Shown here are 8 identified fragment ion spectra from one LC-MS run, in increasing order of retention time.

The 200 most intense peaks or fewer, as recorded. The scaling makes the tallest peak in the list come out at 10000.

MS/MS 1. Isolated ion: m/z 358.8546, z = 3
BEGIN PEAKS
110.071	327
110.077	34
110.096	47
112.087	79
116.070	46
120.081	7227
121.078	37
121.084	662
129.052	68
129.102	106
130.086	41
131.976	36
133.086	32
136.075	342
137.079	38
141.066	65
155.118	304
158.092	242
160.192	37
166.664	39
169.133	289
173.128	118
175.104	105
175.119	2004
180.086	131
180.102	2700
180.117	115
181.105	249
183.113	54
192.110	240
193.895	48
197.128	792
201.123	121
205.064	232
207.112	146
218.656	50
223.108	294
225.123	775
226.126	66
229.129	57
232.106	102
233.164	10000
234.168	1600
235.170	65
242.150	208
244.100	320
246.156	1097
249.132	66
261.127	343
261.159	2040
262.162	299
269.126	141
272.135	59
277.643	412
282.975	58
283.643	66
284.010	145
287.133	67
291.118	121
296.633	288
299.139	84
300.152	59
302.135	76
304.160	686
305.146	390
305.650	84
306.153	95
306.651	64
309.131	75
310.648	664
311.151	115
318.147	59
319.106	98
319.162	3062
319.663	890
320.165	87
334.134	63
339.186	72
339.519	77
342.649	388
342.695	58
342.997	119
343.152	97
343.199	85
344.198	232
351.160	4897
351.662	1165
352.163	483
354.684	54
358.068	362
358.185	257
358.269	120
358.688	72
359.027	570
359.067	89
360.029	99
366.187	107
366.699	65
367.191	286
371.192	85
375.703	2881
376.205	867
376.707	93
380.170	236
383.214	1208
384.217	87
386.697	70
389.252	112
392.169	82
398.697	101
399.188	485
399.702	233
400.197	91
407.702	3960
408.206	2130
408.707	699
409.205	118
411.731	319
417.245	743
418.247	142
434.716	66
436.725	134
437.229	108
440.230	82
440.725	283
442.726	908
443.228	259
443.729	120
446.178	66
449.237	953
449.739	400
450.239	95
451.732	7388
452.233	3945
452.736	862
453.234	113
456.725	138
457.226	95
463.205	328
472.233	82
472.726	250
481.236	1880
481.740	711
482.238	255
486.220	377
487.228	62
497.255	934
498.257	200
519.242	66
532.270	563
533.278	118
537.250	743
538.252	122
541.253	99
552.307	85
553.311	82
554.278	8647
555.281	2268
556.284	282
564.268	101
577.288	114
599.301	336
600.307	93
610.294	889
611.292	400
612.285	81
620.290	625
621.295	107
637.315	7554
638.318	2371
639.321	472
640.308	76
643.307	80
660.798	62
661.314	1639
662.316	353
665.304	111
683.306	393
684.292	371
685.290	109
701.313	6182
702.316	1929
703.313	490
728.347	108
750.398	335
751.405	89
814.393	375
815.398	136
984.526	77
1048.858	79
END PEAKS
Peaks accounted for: a2 (233.164) | y5 (554.278) | y6-CH4SO (637.315) | Imm-F (120.081) | y6 (701.313) | y6^2 (351.160) | y7^2 (407.702) | y6-CH4SO^2 (319.162) | y7-CH4SO^2 (375.703) | y6-CH4SO M+1 (638.318) | y5 M+1 (555.281) | y7^2 M+1 (408.206) | b2 (261.159) | y1 (175.119) | y6 M+1 (702.316) | y8^2 (481.236) | a2 M+1 (234.168) | y3 (383.214) | y6^2 M+1 (351.662) | y2 (246.156) | y8-CH4SO^2 (449.237) | y4 (497.255) | y6-CH4SO^2 M+1 (319.663) | y7-CH4SO^2 M+1 (376.205) | y5-NH3 (537.250) | y8^2 M+1 (481.740) | y7^2 M+2 (408.707) | Imm-F M+1 (121.084) | y6 M+2 (703.313) | y7-NH3^2 (399.188) | y6^2 M+2 (352.163) | y6-CH4SO M+2 (639.321) | y5^2 (277.643) | y8-CH4SO^2 M+1 (449.739) | y6-NH3^2 (342.649) | y7 (814.393) | y6-NH3 (684.292) | internal-IM(+15.99) (261.127) | y7-CH4SO (750.398) | Imm-H (110.071) | b2 M+1 (262.162) | y5 M+2 (556.284) | y8^2 M+2 (482.238) | y8-NH3^2 (472.726) | y1-NH3 (158.092) | y3^2 (192.110) | internal-GNHA (380.170) | internal-M(+15.99)G (205.064) | y4 M+1 (498.257) | y5-NH3^2 (269.126) | y7 M+1 (815.398) | y5-NH3 M+1 (538.252) | y7^2 M+3 (409.205) | y6-NH3 M+1 (685.290) | y3-NH3 (366.187) | internal-M(+15.99)GN (319.106) | y6-NH3^2 M+1 (343.152) | y8-CH4SO^2 M+2 (450.239) | y7-CH4SO^2 M+2 (376.707) | y7-CH4SO M+1 (751.405) | y3 M+1 (384.217) | y6-CH4SO^2 M+2 (320.165) | Imm-R-NH3 (112.087) | internal-GNH (309.131) | y4^2 (249.132) | a2 M+2 (235.170) | internal-IM(+15.99)G (318.147) | y7^3 (272.135) | y2-NH3 (229.129)
Suggested sequence: IFIM(+15.99)GNHAR (near certain)

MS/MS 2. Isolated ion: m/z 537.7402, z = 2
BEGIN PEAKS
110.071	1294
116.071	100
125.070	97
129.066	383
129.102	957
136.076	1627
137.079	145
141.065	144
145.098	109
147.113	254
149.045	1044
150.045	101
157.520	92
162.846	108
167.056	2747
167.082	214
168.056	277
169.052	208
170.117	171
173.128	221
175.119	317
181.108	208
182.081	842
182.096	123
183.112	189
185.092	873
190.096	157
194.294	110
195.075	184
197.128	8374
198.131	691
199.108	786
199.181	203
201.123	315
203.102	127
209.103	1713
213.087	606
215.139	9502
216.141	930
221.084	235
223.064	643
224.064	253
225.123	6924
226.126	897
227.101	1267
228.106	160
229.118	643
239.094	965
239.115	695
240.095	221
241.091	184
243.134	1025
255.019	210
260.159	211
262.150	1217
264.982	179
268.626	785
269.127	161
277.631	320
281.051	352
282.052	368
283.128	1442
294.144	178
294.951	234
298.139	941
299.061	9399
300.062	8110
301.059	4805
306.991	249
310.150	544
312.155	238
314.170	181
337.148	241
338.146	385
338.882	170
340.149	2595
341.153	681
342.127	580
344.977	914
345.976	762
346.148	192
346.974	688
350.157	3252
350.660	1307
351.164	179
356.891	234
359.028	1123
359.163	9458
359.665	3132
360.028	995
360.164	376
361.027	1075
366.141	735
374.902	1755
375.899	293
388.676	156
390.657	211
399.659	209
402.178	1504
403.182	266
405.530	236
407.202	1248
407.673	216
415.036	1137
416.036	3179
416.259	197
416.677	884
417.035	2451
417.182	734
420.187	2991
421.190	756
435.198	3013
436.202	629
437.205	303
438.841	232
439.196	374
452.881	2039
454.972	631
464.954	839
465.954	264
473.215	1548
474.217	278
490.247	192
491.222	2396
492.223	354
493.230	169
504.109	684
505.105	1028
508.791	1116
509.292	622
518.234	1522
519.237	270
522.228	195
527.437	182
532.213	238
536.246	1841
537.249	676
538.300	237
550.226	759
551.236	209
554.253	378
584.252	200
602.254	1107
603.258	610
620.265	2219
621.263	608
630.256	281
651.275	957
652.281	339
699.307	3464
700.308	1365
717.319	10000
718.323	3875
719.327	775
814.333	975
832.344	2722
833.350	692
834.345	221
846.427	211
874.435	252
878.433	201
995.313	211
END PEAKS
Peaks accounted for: y6 (717.319) | a2 (215.139) | y6^2 (359.163) | b2-H2O (225.123) | y6 M+1 (718.323) | y6-H2O (699.307) | y6-H2O^2 (350.157) | y6^2 M+1 (359.665) | internal-PEAH (435.198) | y3 (420.187) | y7 (832.344) | b3-H2O (340.149) | y4 (491.222) | y5 (620.265) | internal-PEAHT (536.246) | internal-AH (209.103) | Imm-Y (136.076) | y8^2 (473.215) | y3-H2O (402.178) | y2 (283.128) | y6-H2O M+1 (700.308) | y6-H2O^2 M+1 (350.660) | Imm-H (110.071) | internal-PE (227.101) | y5-H2O (602.254) | b2 (243.134) | y7-H2O (814.333) | internal-PEA (298.139) | a2 M+1 (216.141) | b2-H2O M+1 (226.126) | y7^2 (416.677) | internal-DP-CO (185.092) | y1 (182.081) | internal-PE-CO (199.108) | y6 M+2 (719.327) | y3 M+1 (421.190) | y7^2 M+1 (417.182) | internal-HT (239.115) | y7 M+1 (833.350) | b3-H2O M+1 (341.153) | internal-PEAHT M+1 (537.249) | internal-LD (229.118) | internal-PEAH M+1 (436.202) | y5-H2O M+1 (603.258) | y5 M+1 (621.263) | internal-DP (213.087) | internal-DPE (342.127) | internal-AHT (310.150) | internal-EAH (338.146) | y6^2 M+2 (360.164) | internal-EAHT (439.196) | y4 M+1 (492.223) | internal-LD-CO (201.123) | internal-PEAH M+2 (437.205) | y3-H2O M+1 (403.182) | y7-H2O^2 (407.673) | internal-AH-CO (181.108) | b5 (584.252) | y6-H2O^2 M+2 (351.164) | y4 M+2 (493.230) | internal-PE M+1 (228.106) | Imm-Y M+1 (137.079)
Suggested sequence: ELDPEAHTY (near certain)

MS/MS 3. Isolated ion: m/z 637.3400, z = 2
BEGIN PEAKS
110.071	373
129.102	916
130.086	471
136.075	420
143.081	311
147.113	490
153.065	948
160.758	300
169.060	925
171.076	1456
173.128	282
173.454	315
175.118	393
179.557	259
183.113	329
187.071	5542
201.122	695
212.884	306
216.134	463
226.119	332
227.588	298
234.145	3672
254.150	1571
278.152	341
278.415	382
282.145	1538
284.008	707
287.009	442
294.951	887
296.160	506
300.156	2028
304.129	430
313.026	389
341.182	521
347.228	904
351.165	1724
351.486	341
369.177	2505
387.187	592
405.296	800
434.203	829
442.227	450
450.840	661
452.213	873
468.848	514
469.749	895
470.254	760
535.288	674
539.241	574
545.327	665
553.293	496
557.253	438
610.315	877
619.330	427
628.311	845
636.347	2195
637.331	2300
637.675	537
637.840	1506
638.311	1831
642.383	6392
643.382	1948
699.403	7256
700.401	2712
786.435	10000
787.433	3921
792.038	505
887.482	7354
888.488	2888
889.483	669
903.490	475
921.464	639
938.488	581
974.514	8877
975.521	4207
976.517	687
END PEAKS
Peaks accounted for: y8 (786.435) | y10 (974.514) | y9 (887.482) | y7 (699.403) | y6 (642.383) | b2 (187.071) | y10 M+1 (975.521) | y8 M+1 (787.433) | y2 (234.145) | y9 M+1 (888.488) | y7 M+1 (700.401) | b4-H2O (369.177) | precursor^2 (637.331) | b3 (300.156) | y6 M+1 (643.382) | b3-H2O (282.145) | b2-H2O (169.060) | y1-H2O (129.102) | y3 (347.228) | internal-LS (201.122) | y10 M+2 (976.517) | y9 M+2 (889.483) | y5 (545.327) | b4 (387.187) | internal-PPT (296.160) | y1 (147.113) | y1-NH3 (130.086) | y2-H2O (216.134) | b6-H2O (557.253) | internal-PPT-H2O (278.152) | internal-LS-H2O (183.113) | internal-LS-CO (173.128)
Suggested sequence: EGLSTSGPPTISK (very likely)

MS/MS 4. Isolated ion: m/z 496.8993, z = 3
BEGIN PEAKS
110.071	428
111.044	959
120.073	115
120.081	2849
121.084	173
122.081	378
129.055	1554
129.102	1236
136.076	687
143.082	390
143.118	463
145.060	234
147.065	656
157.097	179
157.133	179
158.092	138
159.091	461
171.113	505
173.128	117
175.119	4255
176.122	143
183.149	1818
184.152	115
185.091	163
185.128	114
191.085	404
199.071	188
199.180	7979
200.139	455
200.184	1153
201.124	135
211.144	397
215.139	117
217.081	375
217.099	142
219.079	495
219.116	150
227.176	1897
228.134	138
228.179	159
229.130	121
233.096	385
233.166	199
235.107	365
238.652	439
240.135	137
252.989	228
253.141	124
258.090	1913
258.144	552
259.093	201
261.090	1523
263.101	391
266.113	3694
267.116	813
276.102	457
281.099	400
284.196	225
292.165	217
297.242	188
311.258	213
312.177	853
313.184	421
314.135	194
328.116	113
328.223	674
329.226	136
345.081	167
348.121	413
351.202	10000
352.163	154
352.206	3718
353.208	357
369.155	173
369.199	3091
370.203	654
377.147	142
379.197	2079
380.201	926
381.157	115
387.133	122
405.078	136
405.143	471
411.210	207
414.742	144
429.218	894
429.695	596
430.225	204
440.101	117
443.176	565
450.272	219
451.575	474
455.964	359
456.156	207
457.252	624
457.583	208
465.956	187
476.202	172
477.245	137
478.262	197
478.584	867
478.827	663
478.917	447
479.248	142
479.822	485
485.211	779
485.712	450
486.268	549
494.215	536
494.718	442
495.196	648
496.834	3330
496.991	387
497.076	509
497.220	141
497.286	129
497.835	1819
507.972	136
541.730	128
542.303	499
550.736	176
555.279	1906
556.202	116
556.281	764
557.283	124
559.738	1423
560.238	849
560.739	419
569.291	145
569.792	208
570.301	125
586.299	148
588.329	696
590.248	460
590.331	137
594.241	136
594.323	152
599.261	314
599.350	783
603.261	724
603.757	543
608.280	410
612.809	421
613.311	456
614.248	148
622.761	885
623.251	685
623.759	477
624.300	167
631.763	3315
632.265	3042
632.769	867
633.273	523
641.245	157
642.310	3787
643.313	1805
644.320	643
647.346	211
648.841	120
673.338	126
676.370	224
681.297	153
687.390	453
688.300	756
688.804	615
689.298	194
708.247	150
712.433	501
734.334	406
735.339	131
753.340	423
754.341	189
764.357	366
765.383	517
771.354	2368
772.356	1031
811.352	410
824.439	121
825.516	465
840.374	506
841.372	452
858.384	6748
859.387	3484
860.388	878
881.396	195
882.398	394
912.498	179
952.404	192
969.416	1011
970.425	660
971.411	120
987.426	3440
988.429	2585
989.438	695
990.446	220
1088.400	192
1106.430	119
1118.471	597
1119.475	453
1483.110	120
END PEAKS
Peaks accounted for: a2 (199.180) | y7 (858.384) | y1 (175.119) | y5 (642.310) | y7 M+1 (859.387) | y8 (987.426) | y11^2 (631.763) | y3 (369.199) | y11^2 M+1 (632.265) | y8 M+1 (988.429) | y6 (771.354) | internal-GSM-H2O (258.090) | y4 (555.279) | b2 (227.176) | y5 M+1 (643.313) | internal-ME (261.090) | y9^2 (559.738) | a2 M+1 (200.184) | y6 M+1 (772.356) | y8-H2O (969.416) | y11-H2O^2 (622.761) | y7 M+2 (860.388) | y11^2 M+2 (632.769) | y2 (312.177) | y9^2 M+1 (560.238) | y8-H2O^2 (485.211) | y4 M+1 (556.281) | y12^2 (688.300) | y8 M+2 (989.438) | y11-NH3^2 (623.251) | y8-H2O M+1 (970.425) | y3 M+1 (370.203) | y5 M+2 (644.320) | y12^2 M+1 (688.804) | y9 (1118.471) | y7^2 (429.695) | internal-LGS (258.144) | y8^2 (494.215) | y11^2 M+3 (633.273) | y7-H2O (840.374) | internal-LG (171.113) | internal-SM (219.079) | internal-GSME (405.143) | internal-LG-CO (143.118) | Imm-W (159.091) | internal-GSM (276.102) | y9 M+1 (1119.475) | y7-H2O M+1 (841.372) | y8-H2O^2 M+1 (485.712) | y8^2 M+1 (494.718) | Imm-H (110.071) | y6-H2O (753.340) | y2 M+1 (313.184) | y9^2 M+2 (560.739) | internal-SME (348.121) | internal-SM-CO (191.085) | internal-ME-CO (233.096) | internal-ES (217.081) | internal-GS (145.060) | b3 (284.196) | y8 M+3 (990.446) | internal-GSM-H2O M+1 (259.093) | y6-H2O M+1 (754.341) | internal-ES-H2O (199.071) | y9-H2O^2 (550.736) | y5-H2O (624.300) | b2 M+1 (228.179) | y1 M+1 (176.122) | y1-NH3 (158.092) | internal-LGS-H2O (240.135) | y4 M+2 (557.283)
Suggested sequence: LLGSMESESWGHR (near certain)

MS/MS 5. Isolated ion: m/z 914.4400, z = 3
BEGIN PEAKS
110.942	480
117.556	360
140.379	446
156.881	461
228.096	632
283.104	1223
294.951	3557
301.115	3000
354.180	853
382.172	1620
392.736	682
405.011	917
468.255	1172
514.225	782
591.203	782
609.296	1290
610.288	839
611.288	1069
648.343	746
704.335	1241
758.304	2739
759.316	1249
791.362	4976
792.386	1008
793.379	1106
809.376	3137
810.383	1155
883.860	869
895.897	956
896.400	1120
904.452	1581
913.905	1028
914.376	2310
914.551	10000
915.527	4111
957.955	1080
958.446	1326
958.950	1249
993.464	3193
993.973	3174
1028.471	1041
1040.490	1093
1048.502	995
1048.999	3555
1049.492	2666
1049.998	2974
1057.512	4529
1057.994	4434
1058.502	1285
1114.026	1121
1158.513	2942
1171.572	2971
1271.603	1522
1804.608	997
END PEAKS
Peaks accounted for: y20^2 (1057.512) | y20-NH3^2 (1048.999) | y19^2 (993.464) | y19^2 M+1 (993.973) | b8-NH3 (809.376) | b3 (301.115) | y20-NH3^2 M+2 (1049.998) | y10 (1158.513) | y6 (758.304) | y20-NH3^2 M+1 (1049.492) | b4-H2O (382.172) | y11 (1271.603) | b6-H2O (609.296) | b3-H2O (283.104) | b8-NH3 M+1 (810.383) | y21^2 (1114.026) | y18^2 (957.955) | b6-NH3 M+1 (611.288) | y20-H2O^2 (1048.502) | b6-NH3 (610.288) | b5 (514.225)
Suggested sequence: EGNVNIQATQGGQTALMLGVSHDRED with an M+1 precursor (very likely); else EGNVNIQ(+0.98)ATQGGQTALMLGVSHDRED (long shot)

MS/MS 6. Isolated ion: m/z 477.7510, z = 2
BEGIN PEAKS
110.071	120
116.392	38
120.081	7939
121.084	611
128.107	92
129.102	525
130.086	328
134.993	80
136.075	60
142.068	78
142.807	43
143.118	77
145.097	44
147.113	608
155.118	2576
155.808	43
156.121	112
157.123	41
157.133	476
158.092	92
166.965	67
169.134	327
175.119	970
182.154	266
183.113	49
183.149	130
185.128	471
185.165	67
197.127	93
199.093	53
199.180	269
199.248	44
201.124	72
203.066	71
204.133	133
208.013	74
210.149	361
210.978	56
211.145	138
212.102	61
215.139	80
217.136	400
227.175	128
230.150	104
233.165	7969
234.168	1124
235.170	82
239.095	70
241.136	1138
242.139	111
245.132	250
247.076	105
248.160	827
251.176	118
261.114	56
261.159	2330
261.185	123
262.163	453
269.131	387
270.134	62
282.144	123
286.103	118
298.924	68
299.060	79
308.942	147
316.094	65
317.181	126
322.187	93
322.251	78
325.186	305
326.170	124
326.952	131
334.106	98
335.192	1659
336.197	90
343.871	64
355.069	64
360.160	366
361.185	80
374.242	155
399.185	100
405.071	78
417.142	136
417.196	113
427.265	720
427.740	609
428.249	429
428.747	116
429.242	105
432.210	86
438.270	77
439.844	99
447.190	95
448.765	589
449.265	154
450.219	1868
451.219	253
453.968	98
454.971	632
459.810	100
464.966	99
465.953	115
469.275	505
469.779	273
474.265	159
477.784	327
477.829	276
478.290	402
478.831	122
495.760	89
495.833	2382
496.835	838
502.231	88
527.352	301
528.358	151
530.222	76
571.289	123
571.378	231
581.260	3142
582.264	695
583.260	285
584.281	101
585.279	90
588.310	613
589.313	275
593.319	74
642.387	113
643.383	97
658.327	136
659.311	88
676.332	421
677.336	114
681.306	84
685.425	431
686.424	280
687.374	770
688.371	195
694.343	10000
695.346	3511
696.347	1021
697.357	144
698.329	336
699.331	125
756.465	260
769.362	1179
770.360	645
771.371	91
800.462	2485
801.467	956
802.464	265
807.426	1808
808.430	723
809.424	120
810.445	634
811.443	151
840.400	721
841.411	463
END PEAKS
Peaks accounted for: y6 (694.343) | a2 (233.165) | Imm-F (120.081) | y6 M+1 (695.346) | y5 (581.260) | b2 (261.159) | y4 (450.219) | y7 (807.426) | y3 (335.192) | a2 M+1 (234.168) | y6 M+2 (696.347) | y2 (248.160) | y7 M+1 (808.430) | y5 M+1 (582.264) | Imm-F M+1 (121.084) | y1 (147.113) | y1-H2O (129.102) | b2 M+1 (262.163) | y6-H2O (676.332) | internal-LM-CO (217.136) | internal-LMD (360.160) | y1-NH3 (130.086) | internal-LL-CO (199.180) | y4 M+1 (451.219) | internal-LM (245.132) | b3 (374.242) | y6 M+3 (697.357) | internal-LL (227.175) | y3-H2O (317.181) | y6-H2O M+1 (677.336) | internal-MD (247.076) | y2-H2O (230.150) | internal-MDS (334.106) | internal-LMDS (447.190) | y3 M+1 (336.197) | y4-H2O (432.210) | a2 M+2 (235.170) | internal-DS (203.066) | internal-MDS-H2O (316.094)
Suggested sequence: FLLMDSTK (near certain)

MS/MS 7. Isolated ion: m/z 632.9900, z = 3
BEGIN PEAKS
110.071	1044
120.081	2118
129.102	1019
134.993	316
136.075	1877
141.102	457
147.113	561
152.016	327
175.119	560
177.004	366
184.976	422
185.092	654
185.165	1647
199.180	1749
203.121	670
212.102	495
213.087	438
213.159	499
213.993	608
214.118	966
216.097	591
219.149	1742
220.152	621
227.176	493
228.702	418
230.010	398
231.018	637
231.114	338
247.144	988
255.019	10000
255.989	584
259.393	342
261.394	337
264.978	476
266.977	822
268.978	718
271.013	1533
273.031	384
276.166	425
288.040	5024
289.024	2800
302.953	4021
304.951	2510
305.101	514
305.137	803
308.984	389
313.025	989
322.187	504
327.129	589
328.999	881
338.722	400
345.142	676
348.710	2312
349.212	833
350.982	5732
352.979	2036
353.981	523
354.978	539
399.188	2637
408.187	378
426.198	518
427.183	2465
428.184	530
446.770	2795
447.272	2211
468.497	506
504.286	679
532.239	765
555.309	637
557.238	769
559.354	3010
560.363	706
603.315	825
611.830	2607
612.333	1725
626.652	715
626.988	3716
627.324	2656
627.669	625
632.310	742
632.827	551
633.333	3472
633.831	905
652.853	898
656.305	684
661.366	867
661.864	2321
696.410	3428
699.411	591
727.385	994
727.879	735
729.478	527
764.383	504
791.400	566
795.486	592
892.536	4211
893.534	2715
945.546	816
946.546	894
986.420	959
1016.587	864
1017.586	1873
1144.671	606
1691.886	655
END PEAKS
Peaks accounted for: y8 (892.536) | precursor-NH3^3 (626.988) | y6 (696.410) | y5 (559.354) | y8^2 (446.770) | y8 M+1 (893.534) | precursor-NH3^3 M+1 (627.324) | y11^2 (611.830) | b4-NH3 (427.183) | y12^2 M+1 (661.864) | y6^2 (348.710) | y8^2 M+1 (447.272) | y11^2 M+1 (612.333) | Imm-H (110.071) | b9-H2O (986.420) | y12-NH3^2 (652.853) | y12^2 (661.366) | y6^2 M+1 (349.212) | y11-NH3^2 (603.315) | b5-H2O (557.238) | precursor-H2O^3 (626.652) | y5 M+1 (560.363) | b6-H2O (656.305) | y9^2 (504.286) | b3 (345.142) | y7 (795.486) | b3-H2O (327.129) | y1 (175.119) | b4-NH3 M+1 (428.184) | b4-H2O (426.198) | b2-H2O (212.102) | b2-NH3 (213.087) | y2 (276.166)
Suggested sequence: QTDVMVNTDPVHGLLTR with an M+1 precursor (very likely)

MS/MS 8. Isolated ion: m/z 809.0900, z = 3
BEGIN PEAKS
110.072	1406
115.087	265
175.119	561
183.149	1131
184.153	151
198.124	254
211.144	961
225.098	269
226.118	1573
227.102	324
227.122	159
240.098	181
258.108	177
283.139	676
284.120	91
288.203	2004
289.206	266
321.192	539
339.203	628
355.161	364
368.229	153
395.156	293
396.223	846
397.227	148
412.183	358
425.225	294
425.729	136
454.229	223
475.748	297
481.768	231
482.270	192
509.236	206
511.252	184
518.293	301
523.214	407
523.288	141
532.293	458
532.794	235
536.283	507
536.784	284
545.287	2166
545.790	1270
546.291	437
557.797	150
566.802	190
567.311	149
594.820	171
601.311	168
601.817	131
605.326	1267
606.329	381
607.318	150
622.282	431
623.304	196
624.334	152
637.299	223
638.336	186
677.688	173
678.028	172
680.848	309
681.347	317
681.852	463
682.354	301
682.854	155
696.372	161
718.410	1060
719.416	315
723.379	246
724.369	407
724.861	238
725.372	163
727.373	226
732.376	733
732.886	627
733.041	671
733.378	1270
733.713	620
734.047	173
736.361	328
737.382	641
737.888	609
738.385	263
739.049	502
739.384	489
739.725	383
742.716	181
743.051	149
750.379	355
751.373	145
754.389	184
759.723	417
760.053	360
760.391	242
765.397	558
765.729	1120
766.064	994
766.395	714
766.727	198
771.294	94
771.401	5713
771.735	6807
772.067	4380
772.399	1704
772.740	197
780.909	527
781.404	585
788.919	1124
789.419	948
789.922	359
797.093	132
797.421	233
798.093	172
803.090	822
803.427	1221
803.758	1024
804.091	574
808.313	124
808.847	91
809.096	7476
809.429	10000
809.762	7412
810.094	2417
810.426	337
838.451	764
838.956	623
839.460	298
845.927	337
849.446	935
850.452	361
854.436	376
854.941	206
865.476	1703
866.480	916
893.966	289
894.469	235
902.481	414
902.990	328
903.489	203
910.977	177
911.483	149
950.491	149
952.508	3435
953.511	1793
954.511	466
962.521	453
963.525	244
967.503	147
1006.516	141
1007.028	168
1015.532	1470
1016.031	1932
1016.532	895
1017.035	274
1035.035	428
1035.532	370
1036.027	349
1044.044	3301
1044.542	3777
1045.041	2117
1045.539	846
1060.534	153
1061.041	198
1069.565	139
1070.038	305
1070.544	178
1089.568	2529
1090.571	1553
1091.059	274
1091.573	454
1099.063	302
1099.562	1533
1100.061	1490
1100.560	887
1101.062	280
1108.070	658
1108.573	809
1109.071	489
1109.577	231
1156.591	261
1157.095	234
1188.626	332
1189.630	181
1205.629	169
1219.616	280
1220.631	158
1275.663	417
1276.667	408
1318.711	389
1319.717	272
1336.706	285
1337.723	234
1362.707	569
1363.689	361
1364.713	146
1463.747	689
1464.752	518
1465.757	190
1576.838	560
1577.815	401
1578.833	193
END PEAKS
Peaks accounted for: precursor^3 M+1 (809.429) | precursor^3 (809.096) | precursor^3 M+2 (809.762) | y21^3 M+1 (771.735) | y21^3 (771.401) | y21^3 M+2 (772.067) | y19^2 M+1 (1044.542) | y8 (952.508) | y19^2 (1044.044) | y9 (1089.568) | precursor^3 M+3 (810.094) | y9^2 (545.287) | y19^2 M+2 (1045.041) | y2 (288.203) | y18^2 M+1 (1016.031) | y8 M+1 (953.511) | y21^3 M+3 (772.399) | y7 (865.476) | internal-PQ (226.118) | y9 M+1 (1090.571) | y20-NH3^2 (1099.562) | y20-NH3^2 M+1 (1100.061) | y18^2 (1015.532) | Imm-H (110.072) | y9^2 M+1 (545.790) | y5 (605.326) | precursor-H2O^3 M+1 (803.427) | a2 (183.149) | y14^2 (788.919) | y6 (718.410) | precursor-H2O^3 M+2 (803.758) | b2 (211.144) | y14^2 M+1 (789.419) | b8 (849.446) | y7 M+1 (866.480) | y18^2 M+2 (1016.532) | y20-NH3^2 M+2 (1100.560) | b4 (396.223) | y19^2 M+3 (1045.539) | precursor-H2O^3 (803.090) | y20^2 M+1 (1108.573) | y15^2 (838.451) | y13^2 (732.376) | y13 (1463.747) | internal-PQG (283.139) | y20^2 (1108.070) | b14^2 (737.382) | b3 (339.203) | y15^2 M+1 (838.956) | b14^2 M+1 (737.888) | b15^2 M+1 (781.404) | precursor-H2O^3 M+3 (804.091) | y12 (1362.707) | y1 (175.119) | y14 (1576.838) | b3-H2O (321.192) | b15^2 (780.909) | y13 M+1 (1464.752) | y9-H2O^2 (536.283) | y20^3 (739.049) | y20^3 M+1 (739.384) | y20^2 M+2 (1109.071) | y8 M+2 (954.511) | y12^2 (681.852) | y9 M+2 (1091.573) | b9 (962.521) | y9^2 M+2 (546.291) | y19-H2O^2 (1035.035) | y11 (1275.663) | y16^2 (902.481) | y11 M+1 (1276.667) | b13-H2O (1318.711) | y5 M+1 (606.329) | b16^2 (854.436) | y19-H2O^2 M+1 (1035.532) | internal-PEQ (355.161) | b8 M+1 (850.452) | y14^2 M+2 (789.922) | internal-QGPE (412.183) | b7 (750.379) | y19-H2O^2 M+2 (1036.027) | b16-NH3^2 (845.927) | y10 (1188.626) | y16^2 M+1 (902.990) | internal-PE (227.102) | y6 M+1 (719.416) | y20-H2O^2 (1099.063) | y12^2 M+1 (682.354) | y4 (518.293) | y15^2 M+2 (839.460) | y16-NH3^2 (893.966) | b13 (1336.706) | y9-H2O^2 M+1 (536.784) | y20-NH3^2 M+3 (1101.062) | b12-H2O (1219.616) | y18^2 M+3 (1017.035) | b13-H2O M+1 (1319.717) | internal-HS (225.098) | y2 M+1 (289.206) | b14^2 M+2 (738.385) | y21^2 (1156.591) | internal-PQ-CO (198.124) | y13-H2O^2 (723.379) | b9 M+1 (963.525) | y16-NH3^2 M+1 (894.469) | y21^2 M+1 (1157.095) | y20^2 M+3 (1109.577) | internal-PEQV (454.229) | b16^2 M+1 (854.941) | internal-PQGPE (509.236) | y16^2 M+2 (903.489) | b20-H2O^2 M+1 (1061.041) | y13 M+2 (1465.757) | y11^2 (638.336) | y10 M+1 (1189.630) | internal-EQ-H2O (240.098) | b17^2 (910.977) | internal-EQ (258.108) | y10^2 (594.820) | internal-PQ M+1 (227.122) | y12^2 M+2 (682.854) | a4 (368.229) | b20-H2O^2 (1060.534) | a2 M+1 (184.153) | b17^2 M+1 (911.483) | internal-PEQVL (567.311) | b4 M+1 (397.227) | y18-H2O^2 (1006.516)
Suggested sequence: LPQGPEQVLTSSVHSFLSTELR (very likely)

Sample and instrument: Taxonomy: Homo sapiens. Peptide fragmentation: HCD.